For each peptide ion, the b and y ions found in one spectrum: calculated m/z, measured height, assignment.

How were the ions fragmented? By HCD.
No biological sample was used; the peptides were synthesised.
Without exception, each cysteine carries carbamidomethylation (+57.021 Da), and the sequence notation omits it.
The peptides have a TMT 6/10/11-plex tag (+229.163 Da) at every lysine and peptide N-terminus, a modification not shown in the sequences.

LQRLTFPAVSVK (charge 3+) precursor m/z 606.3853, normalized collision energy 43
-----
314.211 (21%) <b3++>
343.254 (23%) <b1>
370.753 (3%) <b4++>
376.276 (100%) <y1>
421.276 (17%) <b5++>
471.313 (12%) <b2>
475.344 (27%) <y2>
494.811 (13%) <b6++>
543.337 (28%) <b7++>
562.376 (72%) <y3>
578.856 (30%) <b8++>
627.414 (5%) <b3>
628.390 (9%) <b9++>
661.445 (23%) <y4>
671.906 (9%) <b10++>
721.440 (2%) <b11++>
732.482 (15%) <y5>
737.951 (2%) <y11++>
829.534 (22%) <y6>
841.546 (5%) <b5>
976.603 (2%) <y7>
988.614 (4%) <b6>
1077.651 (2%) <y8>
1156.704 (4%) <b8>
1342.804 (1%) <b10>
-----

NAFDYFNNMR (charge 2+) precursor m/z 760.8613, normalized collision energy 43
-----
175.119 (51%) <y1>
306.159 (10%) <y2>
344.213 (39%) <b1>
415.250 (28%) <b2>
420.202 (6%) <y3>
534.245 (9%) <y4>
562.319 (15%) <b3>
677.346 (100%) <b4>
681.314 (7%) <y5>
840.409 (32%) <b5>
844.377 (56%) <y6>
959.404 (6%) <y7>
987.477 (6%) <b6>
-----

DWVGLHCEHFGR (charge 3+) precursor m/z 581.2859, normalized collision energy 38
-----
175.119 (28%) <y1>
232.140 (11%) <y2>
258.638 (5%) <y4++>
345.197 (28%) <b1>
379.209 (23%) <y3>
403.174 (10%) <y6++>
469.258 (15%) <b6++>
471.704 (37%) <y7++>
516.268 (37%) <y4>
531.276 (38%) <b2>
549.274 (7%) <b7++>
556.756 (5%) <y9++>
613.795 (5%) <b8++>
630.345 (25%) <b3>
645.310 (29%) <y5>
682.324 (8%) <b9++>
687.366 (100%) <b4>
800.450 (52%) <b5>
805.341 (77%) <y6>
937.509 (4%) <b6>
942.400 (24%) <y7>
1112.505 (8%) <y9>
-----

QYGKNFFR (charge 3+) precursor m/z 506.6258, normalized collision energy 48
-----
120.081 (100%) <immonium F>
175.119 (64%) <y1>
322.187 (9%) <y2>
358.229 (49%) <b1>
468.289 (29%) <b4++>
469.256 (7%) <y3>
521.292 (13%) <b2>
525.311 (18%) <b5++>
578.314 (12%) <b3>
580.824 (4%) <y7++>
583.299 (7%) <y4>
672.379 (2%) <b7++>
-----

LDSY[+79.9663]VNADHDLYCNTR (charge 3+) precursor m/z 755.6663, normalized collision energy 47
-----
175.119 (68%) <y1>
276.167 (16%) <y2>
343.254 (37%) <b1>
390.210 (10%) <y3>
458.281 (100%) <b2>
545.313 (78%) <b3>
550.240 (18%) <y4>
662.792 (5%) <b9++>
713.304 (26%) <y5>
720.306 (11%) <b10++>
788.343 (35%) <b4>
826.388 (47%) <y6>
887.411 (13%) <b5>
941.415 (28%) <y7>
1001.454 (10%) <b6>
1078.474 (10%) <y8>
1187.518 (9%) <b8>
-----

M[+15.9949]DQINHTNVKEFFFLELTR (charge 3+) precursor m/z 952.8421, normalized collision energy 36
-----
175.119 (86%) <y1>
276.167 (14%) <y2>
389.251 (59%) <y3>
492.233 (18%) <b2>
492.742 (5%) <b6++>
518.293 (23%) <y4>
543.266 (5%) <b7++>
620.291 (14%) <b3>
631.377 (14%) <y5>
733.375 (14%) <b4>
778.446 (27%) <y6>
779.945 (23%) <y10++>
828.451 (14%) <b10++>
829.479 (18%) <y11++>
847.418 (18%) <b5>
886.501 (50%) <y12++>
892.972 (14%) <b11++>
925.514 (100%) <y7>
937.025 (55%) <y13++>
1005.554 (41%) <y14++>
1062.576 (41%) <y15++>
1072.583 (50%) <y8>
1119.118 (18%) <y16++>
1183.147 (50%) <y17++>
1201.625 (45%) <y9>
1234.638 (18%) <b16++>
1240.660 (41%) <y18++>
1341.704 (14%) <b18++>
1558.883 (23%) <y10>
1771.994 (14%) <y12>
-----

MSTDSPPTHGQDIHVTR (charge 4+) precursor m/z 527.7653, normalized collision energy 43
-----
175.119 (26%) <y1>
256.651 (22%) <y4++>
276.167 (17%) <y2>
313.193 (7%) <y5++>
361.211 (23%) <b1>
375.235 (36%) <y3>
448.243 (18%) <b2>
512.294 (26%) <y4>
531.776 (20%) <y9++>
549.290 (15%) <b3>
582.299 (7%) <y10++>
625.378 (25%) <y5>
630.826 (5%) <y11++>
664.317 (100%) <b4>
679.352 (4%) <y12++>
740.405 (11%) <y6>
751.349 (34%) <b5>
868.464 (10%) <y7>
925.485 (45%) <y8>
1062.544 (9%) <y9>
-----

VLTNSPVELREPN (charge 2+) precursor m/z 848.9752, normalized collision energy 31
-----
133.061 (6%) <y1>
230.114 (36%) <y2>
329.239 (100%) <b1>
359.156 (3%) <y3>
442.323 (51%) <b2>
515.257 (6%) <y4>
543.370 (22%) <b3>
628.341 (46%) <y5>
657.413 (18%) <b4>
669.901 (28%) <b10++>
734.422 (28%) <b11++>
744.445 (28%) <b5>
757.384 (4%) <y6>
782.948 (5%) <b12++>
940.567 (7%) <b7>
953.505 (12%) <y8>
1040.537 (6%) <y9>
1069.609 (17%) <b8>
1154.580 (6%) <y10>
1182.693 (2%) <b9>
1255.628 (8%) <y11>
1368.712 (6%) <y12>
-----

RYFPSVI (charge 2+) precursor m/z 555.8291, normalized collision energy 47
-----
132.102 (48%) <y1>
231.170 (34%) <y2>
386.271 (100%) <b1>
397.232 (69%) <b4++>
440.748 (42%) <b5++>
549.335 (29%) <b2>
696.403 (41%) <b3>
880.488 (31%) <b5>
-----

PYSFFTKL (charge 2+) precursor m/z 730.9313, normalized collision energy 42
-----
327.223 (7%) <b1>
489.360 (71%) <y2>
490.286 (78%) <b2>
577.318 (100%) <b3>
590.407 (88%) <y3>
665.384 (10%) <b7++>
724.387 (76%) <b4>
737.476 (65%) <y4>
871.455 (48%) <b5>
884.544 (45%) <y5>
971.576 (47%) <y6>
972.503 (39%) <b6>
1134.640 (12%) <y7>
-----

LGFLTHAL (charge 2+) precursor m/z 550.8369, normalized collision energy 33
-----
132.102 (2%) <y1>
203.139 (7%) <y2>
340.198 (23%) <y3>
343.254 (4%) <b1>
400.276 (3%) <b2>
449.771 (100%) <b6++>
485.290 (56%) <b7++>
547.344 (17%) <b3>
660.428 (32%) <b4>
758.420 (1%) <y7>
761.476 (99%) <b5>
898.535 (3%) <b6>
-----

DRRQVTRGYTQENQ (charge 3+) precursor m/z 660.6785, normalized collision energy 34
-----
147.076 (44%) <y1>
261.119 (16%) <y2>
329.203 (7%) <b3++>
345.197 (100%) <b1>
390.162 (2%) <y3>
442.767 (3%) <b5++>
501.298 (4%) <b2>
571.341 (4%) <b7++>
731.907 (8%) <b10++>
740.369 (7%) <y12++>
795.937 (9%) <b11++>
818.419 (54%) <y13++>
860.458 (10%) <b12++>
917.479 (10%) <b13++>
-----

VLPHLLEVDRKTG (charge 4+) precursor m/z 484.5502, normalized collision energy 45
-----
177.087 (1%) <y2>
329.239 (47%) <b1>
338.721 (8%) <b4++>
345.199 (3%) <y7+++>
345.727 (11%) <y4++>
395.263 (1%) <b5++>
403.240 (2%) <y5++>
442.323 (100%) <b2>
452.774 (6%) <y6++>
517.296 (4%) <y7++>
534.345 (5%) <y3>
536.321 (1%) <y12+++>
539.375 (9%) <b3>
573.838 (12%) <y8++>
630.380 (9%) <y9++>
676.434 (4%) <b4>
698.909 (2%) <y10++>
747.435 (2%) <y11++>
-----